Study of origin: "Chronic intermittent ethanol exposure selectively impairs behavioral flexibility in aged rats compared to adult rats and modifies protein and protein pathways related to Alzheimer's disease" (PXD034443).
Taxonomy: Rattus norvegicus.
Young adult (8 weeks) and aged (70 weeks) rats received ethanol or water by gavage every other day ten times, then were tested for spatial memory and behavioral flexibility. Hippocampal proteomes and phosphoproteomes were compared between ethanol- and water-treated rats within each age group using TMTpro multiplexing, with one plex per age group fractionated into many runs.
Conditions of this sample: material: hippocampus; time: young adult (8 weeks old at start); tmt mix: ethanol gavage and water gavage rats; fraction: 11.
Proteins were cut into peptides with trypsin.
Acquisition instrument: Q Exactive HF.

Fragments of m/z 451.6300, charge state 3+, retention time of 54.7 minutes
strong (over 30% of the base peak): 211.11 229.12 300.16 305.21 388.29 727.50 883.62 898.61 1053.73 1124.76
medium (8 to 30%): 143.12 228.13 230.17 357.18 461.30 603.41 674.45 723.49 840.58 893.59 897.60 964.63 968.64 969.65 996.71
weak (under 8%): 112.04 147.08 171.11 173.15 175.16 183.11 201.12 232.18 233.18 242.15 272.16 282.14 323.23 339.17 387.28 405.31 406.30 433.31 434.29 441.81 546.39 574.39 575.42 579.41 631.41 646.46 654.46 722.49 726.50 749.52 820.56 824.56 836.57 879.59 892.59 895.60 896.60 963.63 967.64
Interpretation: [Acetyl]-SVAGLK[TMTpro]K[TMTpro]
Certainty: 95%
Modified residues: acetylation on the N-terminus, a TMTpro tag on K6 and a TMTpro tag on K7
Calculated monoisotopic mass: 1351.8684 Da
Precursor mass error: -0.2 ppm
Backbone bonds with an ion: 4 of 6
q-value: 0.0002
Ions assigned: {"int VA-28": 143.12, "int VA": 171.11, "a2": 201.12, "b2-18": 211.11, "int VAG": 228.13, "b2": 229.12, "int AGL": 242.15, "a3": 272.16, "b3-18": 282.14, "b3": 300.16, "tag ion": 305.21, "b4-18": 339.17, "b4": 357.18, "y1-18": 433.31, "y1-17": 434.29, "int LK[TMTpro]": 546.39, "int GLK[TMTpro]": 603.41, "int AGLK[TMTpro]": 674.45, "y2": 883.62, "y3": 996.71, "y4": 1053.73, "y5": 1124.76}